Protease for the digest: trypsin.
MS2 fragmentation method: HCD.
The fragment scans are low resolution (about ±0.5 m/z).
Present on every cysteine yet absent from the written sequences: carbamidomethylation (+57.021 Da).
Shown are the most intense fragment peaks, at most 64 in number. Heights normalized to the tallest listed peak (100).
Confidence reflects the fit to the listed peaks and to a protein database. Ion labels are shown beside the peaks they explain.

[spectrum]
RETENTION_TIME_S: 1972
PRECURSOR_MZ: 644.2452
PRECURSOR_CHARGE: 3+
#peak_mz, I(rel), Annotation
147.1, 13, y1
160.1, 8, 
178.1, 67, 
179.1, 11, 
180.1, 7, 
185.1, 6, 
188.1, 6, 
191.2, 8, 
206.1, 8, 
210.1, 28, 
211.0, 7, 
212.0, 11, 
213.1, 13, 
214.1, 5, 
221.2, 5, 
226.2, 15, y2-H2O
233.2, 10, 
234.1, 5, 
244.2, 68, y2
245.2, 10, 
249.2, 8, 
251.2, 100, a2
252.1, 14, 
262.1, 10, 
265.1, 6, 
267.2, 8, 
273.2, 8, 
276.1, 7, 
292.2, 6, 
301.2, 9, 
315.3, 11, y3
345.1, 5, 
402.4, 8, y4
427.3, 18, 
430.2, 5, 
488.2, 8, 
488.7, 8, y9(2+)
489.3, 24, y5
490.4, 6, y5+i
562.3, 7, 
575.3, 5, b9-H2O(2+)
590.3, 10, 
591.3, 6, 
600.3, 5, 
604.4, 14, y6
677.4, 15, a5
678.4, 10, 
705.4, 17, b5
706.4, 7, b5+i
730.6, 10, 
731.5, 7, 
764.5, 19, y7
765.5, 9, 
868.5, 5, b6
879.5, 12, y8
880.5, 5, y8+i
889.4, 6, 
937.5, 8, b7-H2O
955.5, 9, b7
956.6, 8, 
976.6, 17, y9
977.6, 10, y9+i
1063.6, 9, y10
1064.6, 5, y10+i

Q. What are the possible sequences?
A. DYCEHYSPDCDSSAPK (0.99)

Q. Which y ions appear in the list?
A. y1, y2, y3, y4, y5, y6, y7, y8, y9 and y10.

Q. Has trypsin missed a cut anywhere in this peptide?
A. None.

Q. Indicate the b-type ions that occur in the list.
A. b5, b6 and b7.

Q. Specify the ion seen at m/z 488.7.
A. The identity of the m/z 488.7 peak is y9(2+): the last 9 residues (PDCDSSAPK), charge 2+.